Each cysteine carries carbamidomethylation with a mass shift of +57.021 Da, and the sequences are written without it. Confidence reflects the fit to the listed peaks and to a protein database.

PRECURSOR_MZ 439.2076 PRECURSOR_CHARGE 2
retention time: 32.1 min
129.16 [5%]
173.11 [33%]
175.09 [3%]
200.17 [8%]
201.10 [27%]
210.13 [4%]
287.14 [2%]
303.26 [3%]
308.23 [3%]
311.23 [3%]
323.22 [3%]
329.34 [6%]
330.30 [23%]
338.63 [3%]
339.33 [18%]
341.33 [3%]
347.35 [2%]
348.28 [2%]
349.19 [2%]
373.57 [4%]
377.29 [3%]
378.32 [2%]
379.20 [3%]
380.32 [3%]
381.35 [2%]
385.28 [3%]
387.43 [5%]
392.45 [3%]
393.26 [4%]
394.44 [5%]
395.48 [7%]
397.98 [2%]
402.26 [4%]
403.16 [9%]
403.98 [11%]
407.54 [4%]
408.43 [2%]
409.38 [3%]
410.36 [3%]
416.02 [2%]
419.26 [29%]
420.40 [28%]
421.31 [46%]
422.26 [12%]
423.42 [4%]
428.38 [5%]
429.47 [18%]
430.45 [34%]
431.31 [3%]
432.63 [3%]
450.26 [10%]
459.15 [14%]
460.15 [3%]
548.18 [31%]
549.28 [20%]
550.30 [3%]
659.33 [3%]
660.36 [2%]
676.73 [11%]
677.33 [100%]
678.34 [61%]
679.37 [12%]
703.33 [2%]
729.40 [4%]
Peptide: SLEEPM[+15.9949]R
ID confidence: 95%
PTMs: oxidation on M6 | Monoisotopic mass: 876.4011 Da | Intensity explained: 46% | Protein: Chaperonin GroEL (groEL, P0C923) | Location: 446-452
What each peak is: 175.09 [y1 +R], 419.26 [y3 +PM[+15.9949]], 548.18 [y4 +E], 677.33 [y5 +E], 339.33 [y5(2+)], 201.10 [b2 +SL], 330.30 [b3 +E], 459.15 [b4 +E], 703.33 [b6 +PM[+15.9949]], 402.26 [y3-NH3], 659.33 [y5-H2O], 173.11 [a2], 430.45 [parent-H2O(2+)], 460.15 [b4 13C]

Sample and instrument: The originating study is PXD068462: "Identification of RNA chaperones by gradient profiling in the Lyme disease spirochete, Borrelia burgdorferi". Sample from Borreliella burgdorferi. Gradient profiling of Borrelia burgdorferi lysate on a glycerol gradient to find RNA-binding proteins that co-sediment with small RNAs and nascent mRNAs. Proteins in each gradient fraction of one lysate were identified by label-free LC-MS/MS; candidate proteins were then tested for RNA chaperone activity in vitro. Experimental condition: run type: fraction series; strain: B31-5A4; material: cell lysate; medium: BSK-II medium; extract: glycerol gradient 10-40% fraction; fraction: fraction 7. enzyme=trypsin. Precursors were fragmented using CID; instrument: LTQ Orbitrap Velos. The fragment scans are low resolution (about ±0.5 m/z).